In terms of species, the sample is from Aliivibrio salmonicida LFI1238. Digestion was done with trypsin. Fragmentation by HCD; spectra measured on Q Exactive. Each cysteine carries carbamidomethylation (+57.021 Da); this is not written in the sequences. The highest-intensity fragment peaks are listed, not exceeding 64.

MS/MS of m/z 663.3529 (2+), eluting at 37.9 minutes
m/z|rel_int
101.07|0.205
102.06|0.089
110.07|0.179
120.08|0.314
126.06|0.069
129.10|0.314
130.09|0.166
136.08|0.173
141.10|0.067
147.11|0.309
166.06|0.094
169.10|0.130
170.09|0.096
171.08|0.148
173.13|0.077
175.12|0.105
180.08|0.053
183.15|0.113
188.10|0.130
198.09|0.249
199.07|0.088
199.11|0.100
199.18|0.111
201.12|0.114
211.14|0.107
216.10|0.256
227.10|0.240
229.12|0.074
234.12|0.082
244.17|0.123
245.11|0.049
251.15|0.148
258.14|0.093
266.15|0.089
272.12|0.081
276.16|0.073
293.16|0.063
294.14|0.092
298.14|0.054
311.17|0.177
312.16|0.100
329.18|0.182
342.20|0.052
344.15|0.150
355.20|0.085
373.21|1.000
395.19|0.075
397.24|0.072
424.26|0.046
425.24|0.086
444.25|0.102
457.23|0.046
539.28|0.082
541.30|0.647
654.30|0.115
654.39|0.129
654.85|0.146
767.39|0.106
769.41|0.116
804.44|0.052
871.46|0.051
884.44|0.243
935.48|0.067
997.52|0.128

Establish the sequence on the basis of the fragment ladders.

Precursor: m/z 663.3529; charge: 2+; neutral mass: 1324.691 Da.

y fragments, read from the C-terminus, starting with one water and one proton (19.018):
y1 147.11: +128.09 = K
y2 276.16: +129.05 = E
y3 373.21: +97.05 = P
y4 444.25: +71.04 = A
y5 541.30: +97.05 = P
y7 769.41: +228.11 = a gap that may be D + L/I, or E + V, or M + P (this step gives no order)
y8 884.44: +115.03 = D
y9 997.52: +113.08 = L/I
Last y -> MH+ (whole peptide): 328.18 = a stretch of undetermined residues

With a proton (1.007) as the starting point, the b ladder from the N-terminus reads:
b2 216.10: +215.09 = a gap that may be N + T, or Q + S (this step gives no order)
b3 329.18: +113.08 = L/I

Partial sequence: <gap 215.09>LLD<gap 228.11>PAPEK. Read L as L or I.

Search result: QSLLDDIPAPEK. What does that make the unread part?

QS weighs 215.091, for the gap of 215.09.
DI weighs 228.111, for the gap of 228.11.
Peptide mass: 1324.687 Da (calculated).

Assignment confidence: very strong, 99%
Peak identities: 147.11 -> y1, 276.16 -> y2, 373.21 -> y3, 444.25 -> y4, 541.30 -> y5, 769.41 -> y7, 884.44 -> y8, 997.52 -> y9, 216.10 -> b2, 329.18 -> b3, 129.10 -> y1-H2O, 130.09 -> y1-NH3, 258.14 -> y2-H2O, 355.20 -> y3-H2O, 198.09 -> b2-H2O, 199.07 -> b2-NH3, 311.17 -> b3-H2O, 312.16 -> b3-NH3, 424.26 -> b4-H2O, 425.24 -> b4-NH3, 539.28 -> b5-H2O, 767.39 -> b7-H2O, 935.48 -> b9-H2O, 101.07 -> a1, 188.10 -> a2, 141.10 -> int(PA-CO), 169.10 -> int(PA), 173.13 -> int(SL-CO), 183.15 -> int(IP-CO), 199.11 -> int(PE-CO), 201.12 -> int(SL), 211.14 -> int(IP), 227.10 -> int(PE), 229.12 -> int(LD), 266.15 -> int(PAP), 298.14 -> int(APE), 342.20 -> int(LLD), 344.15 -> int(LDD), 395.19 -> int(PAPE), 457.23 -> int(LLDD), 102.06 -> imm E